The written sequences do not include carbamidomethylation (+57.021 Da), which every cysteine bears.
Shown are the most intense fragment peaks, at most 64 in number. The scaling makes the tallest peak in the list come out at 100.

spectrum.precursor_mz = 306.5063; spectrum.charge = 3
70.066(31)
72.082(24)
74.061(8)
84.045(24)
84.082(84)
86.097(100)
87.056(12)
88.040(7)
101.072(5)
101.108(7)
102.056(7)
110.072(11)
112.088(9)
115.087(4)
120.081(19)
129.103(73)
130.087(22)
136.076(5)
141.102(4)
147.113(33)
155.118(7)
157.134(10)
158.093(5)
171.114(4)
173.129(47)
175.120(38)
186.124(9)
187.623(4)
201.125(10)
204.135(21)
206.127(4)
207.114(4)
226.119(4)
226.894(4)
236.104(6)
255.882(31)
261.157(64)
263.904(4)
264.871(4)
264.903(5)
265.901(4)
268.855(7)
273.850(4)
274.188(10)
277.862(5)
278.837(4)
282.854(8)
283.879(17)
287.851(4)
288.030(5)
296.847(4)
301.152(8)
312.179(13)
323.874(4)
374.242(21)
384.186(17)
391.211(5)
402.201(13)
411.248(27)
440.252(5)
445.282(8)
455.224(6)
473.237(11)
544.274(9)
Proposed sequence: KGDTAALGGK
Reliability: firm, 99%
Elemental formula: C38H68N12O14 | Calculated monoisotopic mass: 916.4978 Da | Precursor error: -0.8 ppm | Matched intensity: 53% | Backbone bonds with an ion: 8 of 9 | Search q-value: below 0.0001 | Species: Homo sapiens | Neutral mass: 916.497 Da | Order not fixed by the main ion series: K1-G2
Peak assignments: y1 +K 147.11 | y1²⁺ 74.06 | y2 +G 204.14 | y3 +G 261.16 | y4 +L 374.24 | y4²⁺ 187.62 | y5 +A 445.28 | b2 +KG 186.12 | b3 +D 301.15 | b4 +T 402.20 | b5 +A 473.24 | b6 +A 544.27 | y1-H2O 129.10 | y1-NH3 130.09 | b4-H2O 384.19 | b5-H2O 455.22 | a1 101.11 | imm. K-NH3 84.08 | imm. L/I 86.10 | imm. D 88.04

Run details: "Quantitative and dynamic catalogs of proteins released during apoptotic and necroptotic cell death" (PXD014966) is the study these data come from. The material is from Homo sapiens. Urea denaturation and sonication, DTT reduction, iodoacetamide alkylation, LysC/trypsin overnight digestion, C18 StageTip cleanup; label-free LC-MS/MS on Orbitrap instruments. Recorded for this sample: time: 7 h; method: label-free. Protein cleavage by trypsin. Fragmentation used: HCD.